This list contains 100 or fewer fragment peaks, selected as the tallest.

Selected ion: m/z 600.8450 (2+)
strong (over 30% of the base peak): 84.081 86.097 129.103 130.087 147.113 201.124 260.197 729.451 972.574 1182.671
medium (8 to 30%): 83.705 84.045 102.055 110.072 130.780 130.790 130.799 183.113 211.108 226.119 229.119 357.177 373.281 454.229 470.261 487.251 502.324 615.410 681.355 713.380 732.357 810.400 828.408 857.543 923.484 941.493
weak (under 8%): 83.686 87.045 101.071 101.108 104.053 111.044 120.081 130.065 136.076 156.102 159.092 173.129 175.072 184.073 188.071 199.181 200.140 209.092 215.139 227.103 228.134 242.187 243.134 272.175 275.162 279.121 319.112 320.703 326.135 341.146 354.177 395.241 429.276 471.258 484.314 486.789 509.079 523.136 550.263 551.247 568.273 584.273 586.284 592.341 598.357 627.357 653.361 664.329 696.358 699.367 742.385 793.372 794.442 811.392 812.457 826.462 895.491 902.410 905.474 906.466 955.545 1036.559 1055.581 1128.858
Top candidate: EVDKNIELLK
Match confidence: confident
Mass error: -0.6 ppm; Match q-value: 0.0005; Protein: Tumor susceptibility gene 101 protein (TSG101, Q99816); Neutral mass: 1199.675 Da
Interpreted peaks:
mz,ion
84.045,imm(E-H2O)
84.081,imm(K-NH3)
86.097,imm(L/I)
101.108,imm(K)
102.055,a1
129.103,y1-H2O
130.087,y1-NH3
147.113,y1
200.140,int. NI-CO
201.124,a2
211.108,b2-H2O
215.139,int. IE-CO
228.134,int. NI
229.119,b2
242.187,y2-H2O
243.134,int. IE
260.197,y2
326.135,b3-H2O
357.177,int. NIE
373.281,y3
429.276,y7++
454.229,b4-H2O
470.261,int. NIEL
471.258,int. DKNI
484.314,y4-H2O
486.789,y8++
502.324,y4
568.273,b5-H2O
586.284,b5
615.410,y5
681.355,b6-H2O
699.367,b6
729.451,y6
810.400,b7-H2O
828.408,b7
857.543,y7
923.484,b8-H2O
941.493,b8
955.545,y8-NH3
972.574,y8
1036.559,b9-H2O

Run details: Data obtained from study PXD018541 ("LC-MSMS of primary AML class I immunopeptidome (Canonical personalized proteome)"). The sample was sourced from Homo sapiens. No digest: the peptides were measured without adding a protease. Run on Q Exactive HF.